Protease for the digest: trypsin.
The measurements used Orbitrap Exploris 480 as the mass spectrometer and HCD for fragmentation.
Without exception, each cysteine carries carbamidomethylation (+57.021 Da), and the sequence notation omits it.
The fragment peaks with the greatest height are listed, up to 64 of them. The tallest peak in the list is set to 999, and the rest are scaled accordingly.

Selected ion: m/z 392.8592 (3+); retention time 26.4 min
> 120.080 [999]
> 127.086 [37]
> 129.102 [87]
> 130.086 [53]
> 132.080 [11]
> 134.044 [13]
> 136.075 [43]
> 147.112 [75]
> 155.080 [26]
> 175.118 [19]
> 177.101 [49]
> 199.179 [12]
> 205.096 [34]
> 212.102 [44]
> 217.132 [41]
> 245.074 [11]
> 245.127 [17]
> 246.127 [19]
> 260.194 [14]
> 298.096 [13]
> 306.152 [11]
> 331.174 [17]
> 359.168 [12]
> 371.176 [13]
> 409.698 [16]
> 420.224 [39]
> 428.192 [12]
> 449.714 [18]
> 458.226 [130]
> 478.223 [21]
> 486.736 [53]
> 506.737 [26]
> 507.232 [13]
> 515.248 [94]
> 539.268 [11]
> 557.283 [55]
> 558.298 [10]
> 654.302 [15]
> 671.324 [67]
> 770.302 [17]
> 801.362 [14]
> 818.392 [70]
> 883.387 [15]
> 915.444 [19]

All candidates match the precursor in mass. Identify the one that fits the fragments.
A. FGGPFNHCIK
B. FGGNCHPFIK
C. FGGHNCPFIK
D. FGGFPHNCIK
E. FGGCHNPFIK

Answer: A, FGGPFNHCIK. Matched b and y ions by option: 13 for A, 8 for B, 8 for C, 9 for D and 8 for E.

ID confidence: 99%
Assignments: 120.08 is F immonium, 458.23 is y7(2+), 515.25 is y9(2+), 129.10 is y1-18, 147.11 is y1, 818.39 is y6, 671.32 is y5, 557.28 is y4, 130.09 is y1-17, 486.74 is y8(2+), 177.10 is a2, 212.10 is internal GGP, 217.13 is internal PF-28, 420.22 is y3, 127.09 is internal GP-28, 205.10 is b2, 506.74 is y9-17(2+), 155.08 is internal GP, 478.22 is y8-17(2+), 915.44 is y7, 449.71 is y7-17(2+), 245.13 is internal PF, 331.17 is a4, 409.70 is y6(2+), 654.30 is y5-17, 801.36 is y6-17, 260.19 is y2, 298.10 is internal HC, 359.17 is b4, 539.27 is y4-18